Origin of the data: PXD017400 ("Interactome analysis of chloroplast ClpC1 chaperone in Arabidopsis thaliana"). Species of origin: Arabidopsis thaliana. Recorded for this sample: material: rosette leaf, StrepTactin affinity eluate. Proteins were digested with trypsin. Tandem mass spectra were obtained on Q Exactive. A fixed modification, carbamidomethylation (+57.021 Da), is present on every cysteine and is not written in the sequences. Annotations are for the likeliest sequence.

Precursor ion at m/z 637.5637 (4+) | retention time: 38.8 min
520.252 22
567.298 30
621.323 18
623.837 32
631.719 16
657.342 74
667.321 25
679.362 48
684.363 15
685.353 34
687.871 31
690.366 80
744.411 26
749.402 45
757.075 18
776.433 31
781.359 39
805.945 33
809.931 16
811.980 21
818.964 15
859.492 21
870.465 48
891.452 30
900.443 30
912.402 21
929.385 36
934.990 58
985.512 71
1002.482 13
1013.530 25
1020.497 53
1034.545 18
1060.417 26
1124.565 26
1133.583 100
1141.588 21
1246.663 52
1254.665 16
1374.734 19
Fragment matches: 776.433 is y7; 891.452 is y8 +D; 1020.497 is y9 +E; 1133.583 is y10 +L; 567.298 is y10^2; 1246.663 is y11 +I; 623.837 is y11^2; 1374.734 is y12 +Q; 687.871 is y12^2; 744.411 is y13^2 +L; 809.931 is y14^2 +M; 520.252 is b5; 667.321 is b6 +F; 929.385 is b8 +N[Deamidated]M[Oxidation]; 1060.417 is b9 +M; 1002.482 is y9-H2O; 679.362 is y12-NH3^2
Candidate: AHPDVFN[Deamidated]M[Oxidation]MLQILEDGRLTDSK - fairly confident
Chemical formula: C109H175N29O37S2; Calculated mass: 2546.2145 Da; Matched intensity: 44%; Cleavages seen: 10 of 21; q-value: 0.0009; Measured neutral mass: 2546.226 Da; Order not fixed by the main ion series: A1-V5, N7-M8, G16-K22